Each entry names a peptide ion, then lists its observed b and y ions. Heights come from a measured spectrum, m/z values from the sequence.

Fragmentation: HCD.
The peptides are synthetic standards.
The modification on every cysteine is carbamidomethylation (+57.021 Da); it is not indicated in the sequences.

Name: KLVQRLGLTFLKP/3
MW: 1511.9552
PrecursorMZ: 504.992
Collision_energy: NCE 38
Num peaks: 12
116.071 100 y1
242.186 12 b2
244.166 10 y2
341.255 2 b3
454.806 4 b8++
505.329 12 b9++
578.864 8 b10++
625.414 4 b5
908.604 4 b8
1009.652 6 b9
1156.720 12 b10
1269.804 4 b11

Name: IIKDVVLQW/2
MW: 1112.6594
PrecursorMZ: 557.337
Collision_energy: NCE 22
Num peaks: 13
205.097 66 y1
227.175 23 b2
333.156 39 y2
391.263 6 b7++
446.240 17 y3
455.292 33 b8++
545.308 7 y4
569.366 13 b5
668.434 46 b6
781.518 51 b7
887.499 37 y7
909.577 100 b8
1000.583 7 y8

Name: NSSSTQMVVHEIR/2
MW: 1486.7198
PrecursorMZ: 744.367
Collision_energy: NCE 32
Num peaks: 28
175.119 24 y1
202.082 65 b2
288.203 50 y2
289.114 8 b3
376.146 4 b4
417.246 31 y3
442.245 2 y7++
477.194 3 b5
506.274 5 y8++
554.305 91 y4
556.798 13 y9++
600.314 13 y10++
605.253 7 b6
643.830 27 y11++
653.373 100 y5
687.346 18 y12++
736.293 8 b7
752.441 85 y6
835.361 5 b8
883.482 98 y7
934.430 3 b9
1011.540 63 y8
1071.489 5 b10
1112.588 48 y9
1199.620 48 y10
1286.652 34 y11
1313.615 4 b12
1373.684 2 y12

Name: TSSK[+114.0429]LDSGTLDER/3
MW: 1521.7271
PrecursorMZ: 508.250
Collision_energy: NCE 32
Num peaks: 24
175.119 18 y1
189.087 34 b2
266.640 6 y4++
304.162 100 y2
317.164 3 y5++
417.204 7 b7++
419.188 67 y3
496.238 4 b9++
518.257 5 b4
532.273 64 y4
610.294 2 b11++
624.315 5 y10++
631.341 5 b5
633.320 36 y5
667.831 6 y11++
690.342 46 y6
711.347 3 y12++
746.368 5 b6
777.374 47 y7
833.400 3 b7
890.421 5 b8
892.401 43 y8
991.469 2 b9
1005.485 42 y9

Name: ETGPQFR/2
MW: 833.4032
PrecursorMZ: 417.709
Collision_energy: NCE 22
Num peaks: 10
175.119 25 y1
231.098 14 b2
274.153 74 y4++
302.664 100 y5++
322.187 89 y2
353.188 17 y6++
450.246 25 y3
547.299 29 y4
604.320 86 y5
705.368 6 y6

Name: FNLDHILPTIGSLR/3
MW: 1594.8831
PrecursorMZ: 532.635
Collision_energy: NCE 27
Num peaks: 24
175.119 2 y1
262.119 18 b2
273.174 8 y5++
370.690 12 b6++
372.224 74 y7++
375.235 9 y3
427.232 7 b7++
428.766 3 y8++
432.257 100 y4
475.758 7 b8++
526.282 6 b9++
545.341 50 y5
553.838 3 y10++
611.351 4 y11++
627.289 19 b5
646.388 30 y6
667.893 14 y12++
724.915 16 y13++
740.373 44 b6
743.441 83 y7
853.457 61 b7
856.525 10 y8
969.609 2 y9
1051.557 12 b9

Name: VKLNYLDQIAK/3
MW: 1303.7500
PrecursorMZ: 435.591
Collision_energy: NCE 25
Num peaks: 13
147.113 33 y1
218.150 25 y2
331.234 18 y3
344.205 11 y6++
455.298 21 b4
459.293 21 y4
539.301 43 y9++
574.320 100 y5
618.361 71 b5
687.404 55 y6
731.445 11 b6
850.467 15 y7
974.531 8 b8